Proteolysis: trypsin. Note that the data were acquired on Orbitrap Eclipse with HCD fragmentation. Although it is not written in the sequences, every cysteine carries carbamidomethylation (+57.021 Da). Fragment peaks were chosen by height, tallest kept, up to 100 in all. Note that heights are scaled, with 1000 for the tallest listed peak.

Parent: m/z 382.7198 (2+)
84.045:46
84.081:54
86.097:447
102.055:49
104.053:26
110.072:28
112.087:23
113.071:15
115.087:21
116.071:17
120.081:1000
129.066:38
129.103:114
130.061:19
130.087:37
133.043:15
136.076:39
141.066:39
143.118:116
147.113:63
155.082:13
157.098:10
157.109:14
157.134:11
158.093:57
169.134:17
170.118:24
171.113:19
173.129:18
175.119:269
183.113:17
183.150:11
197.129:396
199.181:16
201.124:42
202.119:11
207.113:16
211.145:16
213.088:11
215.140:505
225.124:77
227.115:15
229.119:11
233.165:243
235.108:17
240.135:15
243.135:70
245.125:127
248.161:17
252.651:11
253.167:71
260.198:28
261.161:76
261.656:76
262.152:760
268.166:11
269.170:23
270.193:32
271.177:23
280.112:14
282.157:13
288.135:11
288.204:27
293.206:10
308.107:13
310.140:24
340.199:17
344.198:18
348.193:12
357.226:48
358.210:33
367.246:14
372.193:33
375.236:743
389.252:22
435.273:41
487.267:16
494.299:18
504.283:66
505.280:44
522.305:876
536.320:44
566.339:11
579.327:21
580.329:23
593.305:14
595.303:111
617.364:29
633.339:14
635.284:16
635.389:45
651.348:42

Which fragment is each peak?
{"y1 +K": 147.113, "y4 +KGG": 389.252, "y6 +LD": 617.364, "b2 +FL": 261.161, "b4 +DK": 504.283, "y1-H2O": 129.103, "y1-NH3": 130.087, "a2": 233.165, "a3": 348.193, "imm. K-NH3": 84.081, "imm. L/I": 86.097, "imm. F": 120.081}

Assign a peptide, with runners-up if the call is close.
FLDKGGK
ID confidence: fairly high

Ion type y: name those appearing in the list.
y1, y4 and y6.

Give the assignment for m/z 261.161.
Ion: b2. m/z: 261.161. Corresponds to the first 2 residues (FL), charge 1+.

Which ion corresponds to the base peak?
The peak at m/z 120.081 is imm. F: the immonium ion of phenylalanine.